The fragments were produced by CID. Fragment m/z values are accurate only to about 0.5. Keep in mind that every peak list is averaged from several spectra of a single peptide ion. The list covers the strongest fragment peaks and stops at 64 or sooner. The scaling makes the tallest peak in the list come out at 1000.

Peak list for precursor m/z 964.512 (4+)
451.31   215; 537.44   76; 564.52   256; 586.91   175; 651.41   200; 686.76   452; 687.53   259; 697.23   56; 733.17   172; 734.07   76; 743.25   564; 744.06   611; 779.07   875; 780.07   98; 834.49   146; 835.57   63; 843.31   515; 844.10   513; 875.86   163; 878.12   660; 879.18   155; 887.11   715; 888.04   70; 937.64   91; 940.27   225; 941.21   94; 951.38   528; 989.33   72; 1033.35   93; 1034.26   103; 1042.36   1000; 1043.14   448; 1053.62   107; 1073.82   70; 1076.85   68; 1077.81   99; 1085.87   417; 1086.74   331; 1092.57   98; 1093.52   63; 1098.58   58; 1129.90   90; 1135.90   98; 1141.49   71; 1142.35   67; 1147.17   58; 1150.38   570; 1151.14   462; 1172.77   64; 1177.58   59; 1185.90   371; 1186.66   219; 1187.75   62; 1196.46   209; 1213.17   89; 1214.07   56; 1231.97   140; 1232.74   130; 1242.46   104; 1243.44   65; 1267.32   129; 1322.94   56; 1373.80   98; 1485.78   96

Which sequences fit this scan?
{"[iTRAQ8plex]-TVDLTPAAVEAIAESFGEWVAATESNGNGVIK[iTRAQ8plex]": "99%"}

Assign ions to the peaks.
451.31	y(1)
564.52	y(2)
1092.57	y(8)
1322.94	y(10)
940.27	y(15)++
1042.36	y(17)++
1085.87	y(18)++
1150.38	y(19)++
1185.90	y(20)++
1242.46	y(21)++
1073.82	b(8)
1172.77	b(9)
586.91	b(9)++
651.41	b(10)++
1485.78	b(12)
779.07	b(13)++
887.11	b(15)++
989.33	b(17)++
1053.62	b(18)++
1196.46	b(20)++
1231.97	b(21)++
1267.32	b(22)++
733.17	y(12)++ or b(4)
834.49	y(5) or b(5)
1093.52	y(8) M+1

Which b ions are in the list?
b8, b9, b10, b12, b13, b15, b17, b18, b20, b21 and b22.

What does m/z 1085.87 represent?
mz=1085.87; ion=y(18)++; description=the last 18 residues (SFGEWVAATESNGNGVIK), charge 2+

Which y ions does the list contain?
y1, y2, y8, y10, y15, y17, y18, y19, y20 and y21.